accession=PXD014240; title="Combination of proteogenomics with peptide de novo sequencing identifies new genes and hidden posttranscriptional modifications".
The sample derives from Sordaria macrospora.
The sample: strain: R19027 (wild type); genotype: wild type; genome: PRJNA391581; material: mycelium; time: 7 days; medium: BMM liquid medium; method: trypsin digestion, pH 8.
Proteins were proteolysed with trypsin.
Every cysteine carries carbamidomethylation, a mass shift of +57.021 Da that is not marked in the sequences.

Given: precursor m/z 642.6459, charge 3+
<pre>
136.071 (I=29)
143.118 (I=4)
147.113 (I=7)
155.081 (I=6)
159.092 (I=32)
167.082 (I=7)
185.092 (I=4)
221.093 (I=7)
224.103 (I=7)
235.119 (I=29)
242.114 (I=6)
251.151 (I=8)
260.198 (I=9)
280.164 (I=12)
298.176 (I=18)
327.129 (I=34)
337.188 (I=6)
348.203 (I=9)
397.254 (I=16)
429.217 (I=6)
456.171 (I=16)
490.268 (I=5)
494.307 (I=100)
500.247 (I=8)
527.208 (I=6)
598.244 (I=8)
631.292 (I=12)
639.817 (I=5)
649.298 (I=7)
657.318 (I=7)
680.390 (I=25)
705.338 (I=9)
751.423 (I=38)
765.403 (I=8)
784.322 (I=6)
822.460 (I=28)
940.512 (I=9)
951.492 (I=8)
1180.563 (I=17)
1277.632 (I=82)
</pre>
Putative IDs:
1. YGPSLMPGGDEAAWPHIK (99%)
Modified residues: none
Formula: C88H128N22O25S
Calculated mass: 1924.9142 Da
Share of listed intensity explained: 85%
Protein's organism: Sordaria macrospora
Interpreted peaks: y(1) 147.113 | internal GP 155.081 | imm. W 159.092 | internal PS-18 167.082 | internal PS 185.092 | b(2) 221.093 | internal GPS-18 224.103 | internal PH 235.119 | internal GPS 242.114 | internal HI 251.151 | y(2) 260.198 | internal PSL-18 280.164 | internal PSL 298.176 | internal PGGD 327.129 | internal PHI 348.203 | y(3) 397.254 | internal PSLM 429.217 | internal PGGDE 456.171 | y(4) 494.307 | b(5)-18 500.247 | internal PGGDEA 527.208 | b(6)-18 631.292 | b(6) 649.298 | y(5) 680.390 | y(6) 751.423 | y(7) 822.460 | y(8) 951.492 | y(11) 1180.563 | y(12) 1277.632